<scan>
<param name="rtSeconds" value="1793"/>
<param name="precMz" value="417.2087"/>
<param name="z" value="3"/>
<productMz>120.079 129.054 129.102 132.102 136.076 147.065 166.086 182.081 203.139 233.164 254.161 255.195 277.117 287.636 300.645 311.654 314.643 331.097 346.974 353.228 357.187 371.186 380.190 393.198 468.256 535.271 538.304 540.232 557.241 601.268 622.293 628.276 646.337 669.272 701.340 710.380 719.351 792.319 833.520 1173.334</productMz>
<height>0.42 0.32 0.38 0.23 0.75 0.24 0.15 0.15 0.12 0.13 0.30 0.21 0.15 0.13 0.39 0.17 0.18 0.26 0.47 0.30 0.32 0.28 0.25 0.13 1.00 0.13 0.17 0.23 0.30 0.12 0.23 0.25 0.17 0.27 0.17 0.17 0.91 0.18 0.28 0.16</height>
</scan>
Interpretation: RPVDLEKDDY
Confidence: confident
Lower-ranked matches: -
PTMs: none | Chemical formula: C54H84N14O20 | Error: +4.5 ppm | Explained intensity: 28% | Protein: Headcase protein homolog (HECA, Q9UBI9) | Residues: 104-113 | Species: Homo sapiens
Identified fragments: y1 182.081; y4 540.232; y5 669.272; b2 254.161; b3 353.228; b4 468.256; b6 710.380; immonium Y 136.076

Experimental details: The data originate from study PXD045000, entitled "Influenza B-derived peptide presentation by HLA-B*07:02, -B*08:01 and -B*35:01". The analysed material came from Homo sapiens. Recorded for this sample: strain: C1R.B*35:01; material: B-lymphoblastoid cells; genotype: transfected with HLA-B*35:01; treatment: uninfected; extract: HLA class I peptides immunopurified with W6/32 antibody; fraction: pool 2. The peptides were not produced by a protease digestion step. Instrument = Q Exactive.